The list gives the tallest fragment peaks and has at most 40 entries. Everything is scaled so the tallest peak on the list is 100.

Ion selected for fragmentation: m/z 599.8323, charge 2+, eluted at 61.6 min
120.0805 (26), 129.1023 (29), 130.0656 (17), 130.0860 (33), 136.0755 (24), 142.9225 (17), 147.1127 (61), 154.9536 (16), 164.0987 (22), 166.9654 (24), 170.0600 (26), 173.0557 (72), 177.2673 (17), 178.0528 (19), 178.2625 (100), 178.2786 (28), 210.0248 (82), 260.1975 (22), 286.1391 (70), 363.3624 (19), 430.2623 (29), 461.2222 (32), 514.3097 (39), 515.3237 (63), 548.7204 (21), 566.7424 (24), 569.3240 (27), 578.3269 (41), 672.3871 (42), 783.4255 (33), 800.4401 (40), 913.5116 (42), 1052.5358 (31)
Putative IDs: {"(+43.01)-ELLQHQFLK": 0.90}
Chemical formula: C55H87N15O15
Calculated monoisotopic mass: 1197.6506 Da
Explained intensity: 42%
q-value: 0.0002
Protein match: Serine/threonine-protein kinase PAK 1 (Pak1, O88643)
Location: 514-522
Residues the ladder does not order: H5-F7
Assignments:
147.1127  y1
260.1975  y2
672.3871  y5
800.4401  y6
913.5116  y7
173.0557  b1
286.1391  b2
1052.5358  b8
129.1023  y1-H2O
130.0860  y1-NH3
783.4255  y6-NH3
120.0805  F immonium

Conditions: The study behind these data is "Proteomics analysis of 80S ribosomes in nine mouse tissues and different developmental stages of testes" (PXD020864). Derived from Mus musculus. 80S monosomes isolated; proteins extracted in urea buffer, trypsin digested, desalted on tC18 Sep-Pak; nanoLC (Easy-nLC 1200, PepMap C18 trap and 25 cm analytical column) coupled to Orbitrap Fusion Lumos. Recorded for this sample: material: brain; time: adult; extract: 80S ribosome (monosome) proteins. The enzyme used for digestion was trypsin. MS/MS on Orbitrap Fusion Lumos, fragmentation by HCD.